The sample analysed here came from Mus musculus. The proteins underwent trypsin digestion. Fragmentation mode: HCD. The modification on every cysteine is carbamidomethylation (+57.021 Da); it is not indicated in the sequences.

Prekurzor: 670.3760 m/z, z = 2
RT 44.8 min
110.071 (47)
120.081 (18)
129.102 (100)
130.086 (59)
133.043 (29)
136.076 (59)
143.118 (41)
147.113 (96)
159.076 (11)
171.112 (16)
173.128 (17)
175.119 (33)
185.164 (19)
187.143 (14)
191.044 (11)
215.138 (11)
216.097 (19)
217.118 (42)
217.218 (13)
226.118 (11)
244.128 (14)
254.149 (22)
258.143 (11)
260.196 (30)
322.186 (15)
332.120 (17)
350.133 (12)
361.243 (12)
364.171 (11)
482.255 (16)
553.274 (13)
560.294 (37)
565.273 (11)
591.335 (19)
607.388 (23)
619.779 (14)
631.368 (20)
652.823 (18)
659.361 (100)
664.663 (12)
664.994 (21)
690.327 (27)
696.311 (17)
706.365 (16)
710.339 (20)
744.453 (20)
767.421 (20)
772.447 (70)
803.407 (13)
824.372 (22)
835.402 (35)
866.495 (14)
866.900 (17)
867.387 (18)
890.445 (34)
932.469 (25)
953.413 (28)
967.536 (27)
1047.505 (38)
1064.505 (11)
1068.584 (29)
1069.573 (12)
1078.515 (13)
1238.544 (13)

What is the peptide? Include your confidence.
ASITTVCPHIIK (confidence 0.99)

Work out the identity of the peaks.
- y1, 147.113
- y2, 260.196
- y5, 607.388
- y6, 767.421
- y7, 866.495
- y8, 967.536
- y9, 1068.584
- y10^2, 591.335
- b2, 159.076
- y1-18, 129.102
- y1-17, 130.086
- b3-18, 254.149
- Imm-H, 110.071
- Imm-C(cam), 133.043
Apparently also in the isolation window: GISQEQMNEFR (2+, m/z 669.81): b2 171.112, y1 175.119, b3 258.143, y2 322.186, y4 565.273, y5 696.311, y6 824.372, y7 953.413